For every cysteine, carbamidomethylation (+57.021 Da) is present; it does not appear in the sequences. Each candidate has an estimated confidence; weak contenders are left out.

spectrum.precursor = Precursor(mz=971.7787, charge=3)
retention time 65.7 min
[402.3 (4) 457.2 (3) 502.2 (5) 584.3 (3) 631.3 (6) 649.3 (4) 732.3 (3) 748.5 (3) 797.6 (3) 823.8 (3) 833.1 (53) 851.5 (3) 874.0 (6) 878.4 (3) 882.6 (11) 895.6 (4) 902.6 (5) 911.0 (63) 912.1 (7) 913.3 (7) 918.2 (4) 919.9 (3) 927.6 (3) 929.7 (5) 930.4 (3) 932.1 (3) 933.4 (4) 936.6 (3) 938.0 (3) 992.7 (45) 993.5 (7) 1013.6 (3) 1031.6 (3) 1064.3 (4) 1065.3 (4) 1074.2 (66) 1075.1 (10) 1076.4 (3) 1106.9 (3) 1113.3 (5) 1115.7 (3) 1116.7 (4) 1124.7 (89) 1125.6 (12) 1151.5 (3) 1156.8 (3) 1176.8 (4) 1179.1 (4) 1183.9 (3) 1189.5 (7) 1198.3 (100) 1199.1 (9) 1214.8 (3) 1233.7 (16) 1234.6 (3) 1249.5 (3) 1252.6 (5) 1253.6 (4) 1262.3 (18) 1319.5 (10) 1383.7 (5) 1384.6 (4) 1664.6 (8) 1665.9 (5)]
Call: FENGAFTYYGVPAIMTSACSDNDVRK
Confidence: 99%
Modified residues: only the fixed ones | Share of listed intensity explained: 73% | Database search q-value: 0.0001 | Order not fixed by the main ion series: F1-E2, P12-M15, S17-D21, N22-D23, V24-K26
Peaks accounted for: y3 at 402.3; b5-NH3 at 502.2; y5 at 631.3; b6-NH3 at 649.3; y15++ at 833.1; y16++ at 882.6; y17++ at 911.0; b8-NH3 at 913.3; b8 at 930.4; y18++ at 992.7; y19++ at 1074.2; y20++ at 1124.7; y10 at 1151.5; y21++ at 1198.3; y22++ at 1233.7; b11 at 1249.5; y11 at 1252.6; y11 isotope at 1253.6; y23++ at 1262.3; y24++ at 1319.5; y15 at 1664.6

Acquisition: The study covers Mus musculus and Rattus norvegicus. Sample conditions: material: brain membrane fraction; genotype: NRX3 knockout; treatment: affinity purification with anti-NRX3; method: Orbitrap Elite, CID top10. Enzyme used for proteolysis: trypsin. Peptides were fragmented with CID. Fragment tolerance: 0.5 m/z.